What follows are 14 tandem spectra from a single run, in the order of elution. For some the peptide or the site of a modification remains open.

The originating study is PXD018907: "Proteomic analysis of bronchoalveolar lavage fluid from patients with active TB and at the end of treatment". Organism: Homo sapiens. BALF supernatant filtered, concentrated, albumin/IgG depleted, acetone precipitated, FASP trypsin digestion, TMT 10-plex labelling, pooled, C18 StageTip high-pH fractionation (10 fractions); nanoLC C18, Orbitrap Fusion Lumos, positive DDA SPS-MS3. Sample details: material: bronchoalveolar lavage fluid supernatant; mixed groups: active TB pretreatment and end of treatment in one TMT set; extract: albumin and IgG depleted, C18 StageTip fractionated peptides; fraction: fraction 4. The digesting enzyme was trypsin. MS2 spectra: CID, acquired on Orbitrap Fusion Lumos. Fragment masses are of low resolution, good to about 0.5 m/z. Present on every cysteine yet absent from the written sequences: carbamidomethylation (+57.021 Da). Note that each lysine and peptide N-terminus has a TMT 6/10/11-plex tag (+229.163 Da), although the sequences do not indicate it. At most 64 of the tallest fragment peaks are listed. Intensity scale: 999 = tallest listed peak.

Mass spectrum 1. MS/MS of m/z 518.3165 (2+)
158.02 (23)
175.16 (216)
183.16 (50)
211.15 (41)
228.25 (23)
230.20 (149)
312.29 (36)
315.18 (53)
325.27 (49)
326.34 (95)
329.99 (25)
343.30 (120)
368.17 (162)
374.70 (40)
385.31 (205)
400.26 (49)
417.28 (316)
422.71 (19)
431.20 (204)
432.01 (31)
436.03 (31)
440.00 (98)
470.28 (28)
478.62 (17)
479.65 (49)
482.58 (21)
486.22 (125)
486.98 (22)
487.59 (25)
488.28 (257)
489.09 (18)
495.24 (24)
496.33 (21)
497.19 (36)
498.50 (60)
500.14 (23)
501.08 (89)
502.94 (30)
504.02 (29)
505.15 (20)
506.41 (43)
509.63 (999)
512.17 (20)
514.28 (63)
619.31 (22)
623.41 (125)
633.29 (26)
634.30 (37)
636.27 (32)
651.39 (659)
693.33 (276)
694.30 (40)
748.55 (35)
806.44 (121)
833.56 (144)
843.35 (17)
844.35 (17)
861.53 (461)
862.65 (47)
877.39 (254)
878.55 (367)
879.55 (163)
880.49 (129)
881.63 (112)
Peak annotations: 175.16 = y1 +R; 385.31 = y3 +PI; 693.33 = y6 +GNH; 343.30 = b1 +L; 400.26 = b2 +G; 514.28 = b3 +N; 651.39 = b4 +H; 326.34 = b4^2; 748.55 = b5 +P; 861.53 = b6 +I; 158.02 = y1-NH3; 368.17 = y3-NH3; 619.31 = y5-NH3; 633.29 = b4-H2O; 634.30 = b4-NH3; 315.18 = a1; 486.22 = a3; 623.41 = a4; 833.56 = a6; 509.63 = p-H2O^2; 694.30 = y6 iso1; 862.65 = b6 iso1
Interpretation: LGNHPIR
Confidence: fairly high, 95%
Could also be: nothing close
Cleavages seen: 6 of 6
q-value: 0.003

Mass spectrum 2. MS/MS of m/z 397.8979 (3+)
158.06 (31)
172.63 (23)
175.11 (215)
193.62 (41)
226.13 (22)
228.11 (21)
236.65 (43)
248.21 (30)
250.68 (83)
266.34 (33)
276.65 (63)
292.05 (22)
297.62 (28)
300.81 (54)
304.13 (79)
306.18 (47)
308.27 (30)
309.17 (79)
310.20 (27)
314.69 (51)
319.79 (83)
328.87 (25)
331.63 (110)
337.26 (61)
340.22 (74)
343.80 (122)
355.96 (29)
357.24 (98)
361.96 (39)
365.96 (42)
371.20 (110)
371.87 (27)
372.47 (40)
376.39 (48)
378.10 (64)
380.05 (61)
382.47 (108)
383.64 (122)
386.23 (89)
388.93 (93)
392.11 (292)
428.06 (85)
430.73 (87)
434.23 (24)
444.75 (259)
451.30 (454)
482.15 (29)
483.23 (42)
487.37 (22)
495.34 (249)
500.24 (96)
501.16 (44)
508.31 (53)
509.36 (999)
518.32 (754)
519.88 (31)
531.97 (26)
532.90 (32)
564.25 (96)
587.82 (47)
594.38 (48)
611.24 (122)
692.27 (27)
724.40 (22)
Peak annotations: 175.11 = y1 +R; 304.13 = y2 +E; 451.30 = y3 +F; 564.25 = y4 +L; 692.27 = y5 +Q; 386.23 = b1 +R; 500.24 = b2 +N; 250.68 = b2^2; 371.20 = b4^2 +QL; 444.75 = b5^2 +F; 509.36 = b6^2 +E; 158.06 = y1-NH3; 483.23 = b2-NH3; 611.24 = b3-NH3; 392.11 = p-H2O^3; 501.16 = b2 iso1
Interpretation: RNQLFER
Confidence: high, 99%
Could also be: nothing close
Cleavages seen: 6 of 6
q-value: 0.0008

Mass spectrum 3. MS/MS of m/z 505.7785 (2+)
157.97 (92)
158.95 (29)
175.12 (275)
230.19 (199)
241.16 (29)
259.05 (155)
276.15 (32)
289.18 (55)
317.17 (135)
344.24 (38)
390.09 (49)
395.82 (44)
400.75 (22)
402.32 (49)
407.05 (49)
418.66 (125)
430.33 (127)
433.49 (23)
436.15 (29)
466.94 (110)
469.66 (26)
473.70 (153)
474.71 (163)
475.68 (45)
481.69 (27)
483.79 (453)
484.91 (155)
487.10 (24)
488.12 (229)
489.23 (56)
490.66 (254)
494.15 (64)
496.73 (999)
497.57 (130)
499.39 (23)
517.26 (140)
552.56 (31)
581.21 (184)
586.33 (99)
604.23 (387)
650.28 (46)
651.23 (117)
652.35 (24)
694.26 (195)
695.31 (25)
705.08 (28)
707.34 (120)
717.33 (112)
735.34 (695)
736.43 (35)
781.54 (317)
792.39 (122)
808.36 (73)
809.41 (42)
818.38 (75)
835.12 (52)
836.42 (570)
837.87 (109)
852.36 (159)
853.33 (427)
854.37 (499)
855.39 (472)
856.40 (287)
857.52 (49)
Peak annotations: 175.12 = y1 +R; 276.15 = y2 +T; 407.05 = y3 +M; 494.15 = y4 +S; 581.21 = y5 +S; 694.26 = y6 +L; 317.17 = b1 +S; 430.33 = b2 +L; 517.26 = b3 +S; 604.23 = b4 +S; 735.34 = b5 +M; 836.42 = b6 +T; 157.97 = y1-NH3; 259.05 = y2-NH3; 390.09 = y3-NH3; 499.39 = b3-H2O; 586.33 = b4-H2O; 717.33 = b5-H2O; 818.38 = b6-H2O; 289.18 = a1; 402.32 = a2; 707.34 = a5; 808.36 = a6; 496.73 = p-H2O^2; 695.31 = y6 iso1; 736.43 = b5 iso1
Interpretation: SLSSMTR
Confidence: high, 99%
Could also be: nothing close
Cleavages seen: 6 of 6
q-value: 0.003

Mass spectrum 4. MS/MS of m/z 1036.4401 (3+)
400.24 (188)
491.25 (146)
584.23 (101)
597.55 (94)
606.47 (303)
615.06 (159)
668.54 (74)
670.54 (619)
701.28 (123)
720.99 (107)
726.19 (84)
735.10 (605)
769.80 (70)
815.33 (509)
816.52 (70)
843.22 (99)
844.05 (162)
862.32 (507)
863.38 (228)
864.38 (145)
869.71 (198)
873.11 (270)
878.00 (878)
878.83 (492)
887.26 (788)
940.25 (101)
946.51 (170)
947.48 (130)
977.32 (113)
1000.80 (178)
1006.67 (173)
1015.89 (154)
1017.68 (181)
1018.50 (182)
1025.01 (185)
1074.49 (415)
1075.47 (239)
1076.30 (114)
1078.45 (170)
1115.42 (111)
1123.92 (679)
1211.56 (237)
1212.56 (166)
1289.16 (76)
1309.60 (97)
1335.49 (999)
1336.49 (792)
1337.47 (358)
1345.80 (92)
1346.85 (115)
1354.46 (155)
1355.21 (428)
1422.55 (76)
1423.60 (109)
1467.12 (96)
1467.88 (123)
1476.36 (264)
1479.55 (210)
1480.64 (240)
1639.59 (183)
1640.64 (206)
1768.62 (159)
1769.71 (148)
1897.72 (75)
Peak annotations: 400.24 = y3 +PQR; 862.32 = y7; 977.32 = y8 +D; 1078.45 = y9 +T; 1335.49 = y11 +PC; 668.54 = y11^2; 1422.55 = y12 +S; 1479.55 = y13 +G; 1639.59 = y14 +C; 1768.62 = y15 +E; 1017.68 = y17^2 +HQ; 873.11 = y22^3; 491.25 = b2 +TC; 701.28 = b4 +PL; 815.33 = b5 +N; 946.51 = b6 +M; 1074.49 = b7 +Q; 1211.56 = b8 +H; 606.47 = b8^2; 670.54 = b9^2 +Q; 735.10 = b10^2 +E; 843.22 = b12^2 +CG; 887.26 = b13^2 +S; 1015.89 = b15^2 +PC; 1123.92 = b17^2 +TD; 1354.46 = b21^2; 1467.12 = b23^2 +PQ; 584.23 = y5-NH3; 878.00 = b13-H2O^2; 816.52 = b5 iso1; 863.38 = y7 iso1; 947.48 = b6 iso1; 1075.47 = b7 iso1; 1212.56 = b8 iso1; 1336.49 = y11 iso1; 1480.64 = y13 iso1; 1640.64 = y14 iso1; 1769.71 = y15 iso1
Interpretation: TCPLNMQHQECGSPCTDTCSNPQR
Confidence: high, 99%
Could also be: nothing close
Cleavages seen: 16 of 23
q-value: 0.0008

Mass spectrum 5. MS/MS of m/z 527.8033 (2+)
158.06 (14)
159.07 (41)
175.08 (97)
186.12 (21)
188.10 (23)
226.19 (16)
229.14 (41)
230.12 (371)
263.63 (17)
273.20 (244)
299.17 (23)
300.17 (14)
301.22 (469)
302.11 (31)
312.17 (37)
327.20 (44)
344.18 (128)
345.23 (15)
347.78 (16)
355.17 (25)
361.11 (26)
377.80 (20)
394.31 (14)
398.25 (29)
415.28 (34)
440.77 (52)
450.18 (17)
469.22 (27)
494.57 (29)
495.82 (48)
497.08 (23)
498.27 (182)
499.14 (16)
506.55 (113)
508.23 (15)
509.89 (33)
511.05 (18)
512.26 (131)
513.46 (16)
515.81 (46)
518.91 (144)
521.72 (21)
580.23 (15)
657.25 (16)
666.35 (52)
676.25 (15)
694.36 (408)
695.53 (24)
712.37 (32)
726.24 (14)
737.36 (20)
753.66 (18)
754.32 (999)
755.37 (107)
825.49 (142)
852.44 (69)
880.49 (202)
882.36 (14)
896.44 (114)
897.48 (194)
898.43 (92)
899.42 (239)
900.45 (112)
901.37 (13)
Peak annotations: 175.08 = y1 +R; 361.11 = y2 +W; 754.32 = y6; 377.80 = y6^2; 301.22 = b1 +A; 398.25 = b2 +P; 694.36 = b5 +QPA; 880.49 = b6 +W; 344.18 = y2-NH3; 512.26 = y4-NH3; 737.36 = y6-NH3; 273.20 = a1; 498.27 = a3; 666.35 = a5; 852.44 = a6; 518.91 = p-H2O^2; 159.07 = W immonium; 695.53 = b5 iso1; 755.37 = y6 iso1
Interpretation: APQPAWR
Confidence: fairly high, 85%
Could also be: nothing close
Cleavages seen: 4 of 6
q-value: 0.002

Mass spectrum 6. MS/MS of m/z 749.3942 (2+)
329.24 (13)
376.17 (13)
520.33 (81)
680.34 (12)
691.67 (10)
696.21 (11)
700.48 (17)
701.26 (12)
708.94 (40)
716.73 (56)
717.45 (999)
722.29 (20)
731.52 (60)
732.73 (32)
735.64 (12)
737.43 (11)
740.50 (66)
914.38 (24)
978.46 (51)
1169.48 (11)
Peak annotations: 520.33 = y3 +SGK; 329.24 = b1 +V; 978.46 = b7; 740.50 = p-H2O^2
Interpretation: VANMM(+15.99)ADSGK
Confidence: low, 50%
Could also be: VANM(+15.99)MADSGK (low, 40%)
The peaks do not settle the modification site.

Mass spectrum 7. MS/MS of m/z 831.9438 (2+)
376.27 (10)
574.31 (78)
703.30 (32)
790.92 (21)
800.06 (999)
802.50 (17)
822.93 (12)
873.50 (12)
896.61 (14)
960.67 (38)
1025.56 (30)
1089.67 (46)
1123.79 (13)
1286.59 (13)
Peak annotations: 376.27 = y1 +K; 574.31 = y3 +PT; 1089.67 = b7
Interpretation: M(+15.99)YYSAVEPTK
Confidence: high, 99%
Could also be: nothing close
Cleavages seen: 2 of 9
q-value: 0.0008

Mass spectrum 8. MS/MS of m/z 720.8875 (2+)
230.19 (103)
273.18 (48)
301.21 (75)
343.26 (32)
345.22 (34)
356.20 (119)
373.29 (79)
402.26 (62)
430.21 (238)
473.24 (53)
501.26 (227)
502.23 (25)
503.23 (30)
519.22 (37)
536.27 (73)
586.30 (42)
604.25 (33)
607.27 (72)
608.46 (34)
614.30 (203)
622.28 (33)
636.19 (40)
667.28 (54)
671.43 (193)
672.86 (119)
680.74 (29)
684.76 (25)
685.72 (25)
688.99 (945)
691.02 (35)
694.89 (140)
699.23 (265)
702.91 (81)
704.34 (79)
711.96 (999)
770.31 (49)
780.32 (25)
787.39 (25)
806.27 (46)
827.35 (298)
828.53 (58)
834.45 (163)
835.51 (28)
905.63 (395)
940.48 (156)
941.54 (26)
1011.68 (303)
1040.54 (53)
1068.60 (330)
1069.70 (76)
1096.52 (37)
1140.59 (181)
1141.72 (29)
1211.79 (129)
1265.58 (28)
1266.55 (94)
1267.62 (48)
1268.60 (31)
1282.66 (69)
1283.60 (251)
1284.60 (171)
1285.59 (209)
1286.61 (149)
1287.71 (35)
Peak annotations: 373.29 = y3 +PTR; 536.27 = y4 +Y; 607.27 = y5 +A; 770.31 = y6 +Y; 827.35 = y7 +G; 940.48 = y8 +I; 1011.68 = y9 +A; 1140.59 = y10 +E; 301.21 = b1 +A; 430.21 = b2 +E; 501.26 = b3 +A; 614.30 = b4 +I; 671.43 = b5 +G; 834.45 = b6 +Y; 905.63 = b7 +A; 1068.60 = b8 +Y; 1266.55 = b10 +PT; 356.20 = y3-NH3; 519.22 = y4-NH3; 273.18 = a1; 402.26 = a2; 473.24 = a3; 586.30 = a4; 1040.54 = a8; 711.96 = p-H2O^2; 502.23 = b3 iso1; 608.46 = y5 iso1; 828.53 = y7 iso1; 835.51 = b6 iso1; 941.54 = y8 iso1; 1069.70 = b8 iso1; 1141.72 = y10 iso1; 1267.62 = b10 iso1
Interpretation: AEAIGYAYPTR
Confidence: high, 99%
Could also be: nothing close
Cleavages seen: 9 of 10
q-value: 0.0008

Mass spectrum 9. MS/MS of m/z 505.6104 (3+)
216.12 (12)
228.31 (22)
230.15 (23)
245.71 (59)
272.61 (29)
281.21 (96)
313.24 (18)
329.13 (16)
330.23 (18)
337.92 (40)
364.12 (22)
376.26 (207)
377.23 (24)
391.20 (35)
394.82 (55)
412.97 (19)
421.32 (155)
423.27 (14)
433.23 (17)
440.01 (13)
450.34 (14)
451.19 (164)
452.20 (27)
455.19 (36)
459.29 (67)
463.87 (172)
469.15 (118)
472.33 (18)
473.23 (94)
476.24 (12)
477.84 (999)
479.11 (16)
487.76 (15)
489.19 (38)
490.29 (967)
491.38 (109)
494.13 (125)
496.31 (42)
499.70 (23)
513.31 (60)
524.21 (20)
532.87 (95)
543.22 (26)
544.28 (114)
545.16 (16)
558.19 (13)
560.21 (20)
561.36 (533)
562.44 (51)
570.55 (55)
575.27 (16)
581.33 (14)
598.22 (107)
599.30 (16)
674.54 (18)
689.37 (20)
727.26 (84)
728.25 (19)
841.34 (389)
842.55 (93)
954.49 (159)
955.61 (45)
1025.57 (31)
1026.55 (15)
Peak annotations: 469.15 = y3 +FFR; 598.22 = y4 +E; 364.12 = y5^2 +Q; 954.49 = y7 +VE; 477.84 = y7^2; 1025.57 = y8 +A; 513.31 = y8^2; 377.23 = b1 +F; 490.29 = b2 +I; 561.36 = b3 +A; 281.21 = b3^2; 459.29 = b6^2 +VEQ; 451.19 = y3-H2O; 473.23 = b2-NH3; 544.28 = b3-NH3; 491.38 = b2 iso1; 545.16 = b3-NH3 iso1; 562.44 = b3 iso1; 599.30 = y4 iso1; 955.61 = y7 iso1; 1026.55 = y8 iso1
Interpretation: FIAVEQEFFR
Confidence: fairly high, 90%
Could also be: nothing close
Cleavages seen: 6 of 9
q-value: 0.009

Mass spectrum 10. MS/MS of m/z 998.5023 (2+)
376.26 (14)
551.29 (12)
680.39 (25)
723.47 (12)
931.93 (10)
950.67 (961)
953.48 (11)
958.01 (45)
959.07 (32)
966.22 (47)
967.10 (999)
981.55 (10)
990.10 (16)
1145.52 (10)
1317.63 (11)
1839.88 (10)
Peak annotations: 376.26 = y1 +K; 723.47 = y4 +SM(+15.99)L; 953.48 = y6 +TE; 551.29 = b3 +SAY; 680.39 = b4 +E
Interpretation: SAYEFSETESM(+15.99)LK
Confidence: fairly high, 90%
Could also be: nothing close
Cleavages seen: 5 of 12
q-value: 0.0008

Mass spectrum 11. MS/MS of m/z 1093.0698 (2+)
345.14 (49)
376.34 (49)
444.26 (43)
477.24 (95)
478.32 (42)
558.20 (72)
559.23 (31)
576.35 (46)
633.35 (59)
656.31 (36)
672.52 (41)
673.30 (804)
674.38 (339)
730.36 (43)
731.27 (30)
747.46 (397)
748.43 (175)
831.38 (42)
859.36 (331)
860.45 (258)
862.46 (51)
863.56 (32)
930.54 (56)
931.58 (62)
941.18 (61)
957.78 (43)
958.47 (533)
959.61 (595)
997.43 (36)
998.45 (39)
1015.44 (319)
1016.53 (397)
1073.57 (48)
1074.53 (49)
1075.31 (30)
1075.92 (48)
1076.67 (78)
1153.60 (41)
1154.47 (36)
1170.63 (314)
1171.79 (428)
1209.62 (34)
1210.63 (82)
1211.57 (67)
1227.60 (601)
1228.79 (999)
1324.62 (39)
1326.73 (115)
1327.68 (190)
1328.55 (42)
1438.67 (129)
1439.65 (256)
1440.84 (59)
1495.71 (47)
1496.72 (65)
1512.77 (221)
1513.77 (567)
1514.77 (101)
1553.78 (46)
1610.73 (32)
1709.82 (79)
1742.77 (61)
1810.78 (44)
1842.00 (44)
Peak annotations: 376.34 = y1 +K; 477.24 = y2 +T; 576.35 = y3 +V; 633.35 = y4 +G; 747.46 = y5 +N; 862.46 = y6 +D; 1073.57 = y8 +PN; 1170.63 = y9 +P; 1227.60 = y10 +G; 1326.73 = y11 +V; 1512.77 = y12 +W; 345.14 = b1 +D; 444.26 = b2 +V; 558.20 = b3 +N; 673.30 = b4 +D; 859.36 = b5 +W; 958.47 = b6 +V; 1015.44 = b7 +G; 1438.67 = b11; 730.36 = y5-NH3; 1153.60 = y9-NH3; 1210.63 = y10-NH3; 1495.71 = y12-NH3; 1610.73 = y13-NH3; 656.31 = b4-NH3; 997.43 = b7-H2O; 998.45 = b7-NH3; 831.38 = a5; 930.54 = a6; 559.23 = b3 iso1; 674.38 = b4 iso1; 748.43 = y5 iso1; 863.56 = y6 iso1; 1154.47 = y9-NH3 iso1; 1211.57 = y10-NH3 iso1
Interpretation: DVNDWVGPPNDNGVTK
Confidence: high, 98%
Could also be: nothing close
Cleavages seen: 14 of 15
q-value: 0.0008

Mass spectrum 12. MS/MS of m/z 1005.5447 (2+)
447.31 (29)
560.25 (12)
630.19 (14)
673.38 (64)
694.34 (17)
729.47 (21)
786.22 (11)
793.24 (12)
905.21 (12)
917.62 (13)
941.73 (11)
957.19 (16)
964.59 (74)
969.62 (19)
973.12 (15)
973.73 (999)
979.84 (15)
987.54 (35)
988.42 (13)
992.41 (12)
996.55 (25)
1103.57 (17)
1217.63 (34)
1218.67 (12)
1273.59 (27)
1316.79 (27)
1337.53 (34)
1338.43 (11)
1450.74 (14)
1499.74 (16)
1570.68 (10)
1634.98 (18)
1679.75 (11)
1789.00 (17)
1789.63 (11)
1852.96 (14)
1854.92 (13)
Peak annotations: 447.31 = y2 +AK; 673.38 = y4 +LI; 1217.63 = y10; 1316.79 = y11 +V; 1337.53 = b11; 1450.74 = b12 +L; 996.55 = p-H2O^2; 1218.67 = y10 iso1; 1338.43 = b11 iso1
Interpretation: TM(+15.99)SEVGGSVEDLIAK
Confidence: fairly high, 90%
Could also be: nothing close
Cleavages seen: 5 of 14
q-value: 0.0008

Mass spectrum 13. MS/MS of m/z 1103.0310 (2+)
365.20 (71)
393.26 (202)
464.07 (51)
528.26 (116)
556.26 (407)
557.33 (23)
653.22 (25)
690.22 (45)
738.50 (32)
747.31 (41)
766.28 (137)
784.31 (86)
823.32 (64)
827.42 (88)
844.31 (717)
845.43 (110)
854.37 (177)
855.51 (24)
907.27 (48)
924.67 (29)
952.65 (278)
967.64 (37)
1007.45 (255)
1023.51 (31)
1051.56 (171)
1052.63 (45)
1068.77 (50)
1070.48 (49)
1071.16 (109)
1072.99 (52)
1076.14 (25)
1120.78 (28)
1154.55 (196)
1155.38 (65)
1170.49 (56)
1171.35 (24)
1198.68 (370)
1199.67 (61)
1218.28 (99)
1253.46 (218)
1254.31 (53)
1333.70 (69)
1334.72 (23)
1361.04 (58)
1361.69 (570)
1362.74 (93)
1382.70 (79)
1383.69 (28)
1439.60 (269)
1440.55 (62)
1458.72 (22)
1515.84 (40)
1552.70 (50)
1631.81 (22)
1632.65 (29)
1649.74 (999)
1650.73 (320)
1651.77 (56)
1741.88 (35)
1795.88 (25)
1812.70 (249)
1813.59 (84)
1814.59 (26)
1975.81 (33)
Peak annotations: 464.07 = y3 +CER; 690.22 = y5 +PE; 747.31 = y6 +G; 844.31 = y7 +P; 1007.45 = y8 +Y; 1154.55 = y9 +F; 1253.46 = y10 +V; 1382.70 = y11 +E; 1439.60 = y12 +G; 1552.70 = y13 +L; 1649.74 = y14 +P; 1812.70 = y15 +Y; 393.26 = b1 +Y; 556.26 = b2 +Y; 653.22 = b3 +P; 766.28 = b4 +L; 823.32 = b5 +G; 952.65 = b6 +E; 1051.56 = b7 +V; 1198.68 = b8 +F; 1361.69 = b9 +Y; 1458.72 = b10 +P; 1515.84 = b11 +G; 1741.88 = b13 +PE; 827.42 = y7-NH3; 1631.81 = y14-H2O; 1632.65 = y14-NH3; 1795.88 = y15-NH3; 365.20 = a1; 528.26 = a2; 738.50 = a4; 1023.51 = a7; 1333.70 = a9; 557.33 = b2 iso1; 845.43 = y7 iso1; 1052.63 = b7 iso1; 1155.38 = y9 iso1; 1199.67 = b8 iso1; 1254.31 = y10 iso1; 1362.74 = b9 iso1; 1383.69 = y11 iso1; 1440.55 = y12 iso1; 1650.73 = y14 iso1; 1813.59 = y15 iso1
Interpretation: YYPLGEVFYPGPECER
Confidence: high, 99%
Could also be: nothing close
Cleavages seen: 12 of 15
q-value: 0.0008

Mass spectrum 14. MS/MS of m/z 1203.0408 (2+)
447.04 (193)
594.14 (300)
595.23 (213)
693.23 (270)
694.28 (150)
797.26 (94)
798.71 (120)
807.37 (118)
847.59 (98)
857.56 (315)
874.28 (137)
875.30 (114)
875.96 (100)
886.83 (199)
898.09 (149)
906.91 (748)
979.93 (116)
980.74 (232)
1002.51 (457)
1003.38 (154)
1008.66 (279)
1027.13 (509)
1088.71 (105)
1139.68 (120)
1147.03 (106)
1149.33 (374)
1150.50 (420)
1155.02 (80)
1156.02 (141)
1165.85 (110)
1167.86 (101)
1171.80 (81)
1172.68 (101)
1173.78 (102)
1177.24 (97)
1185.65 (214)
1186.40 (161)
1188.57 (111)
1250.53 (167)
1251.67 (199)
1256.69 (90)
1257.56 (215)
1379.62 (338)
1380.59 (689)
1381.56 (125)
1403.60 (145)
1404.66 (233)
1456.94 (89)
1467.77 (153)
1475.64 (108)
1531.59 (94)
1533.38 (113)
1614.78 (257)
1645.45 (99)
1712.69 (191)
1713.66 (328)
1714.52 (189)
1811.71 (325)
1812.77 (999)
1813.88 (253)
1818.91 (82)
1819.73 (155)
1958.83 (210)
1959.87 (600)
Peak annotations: 447.04 = y4; 594.14 = y5 +F; 693.23 = y6 +V; 1256.69 = y11; 1403.60 = y12 +F; 1531.59 = y14 +GA; 874.28 = b5; 1002.51 = b7 +GA; 1149.33 = b8 +F; 1250.53 = b9 +T; 1379.62 = b10 +E; 1712.69 = b13 +SM(+15.99)V; 1811.71 = b14 +V; 1958.83 = b15 +F; 694.28 = y6 iso1; 1003.38 = b7 iso1
Interpretation: QCQDLGAFTESM(+15.99)VVFGCPN
Confidence: fairly high, 90%
Could also be: nothing close
Cleavages seen: 8 of 18
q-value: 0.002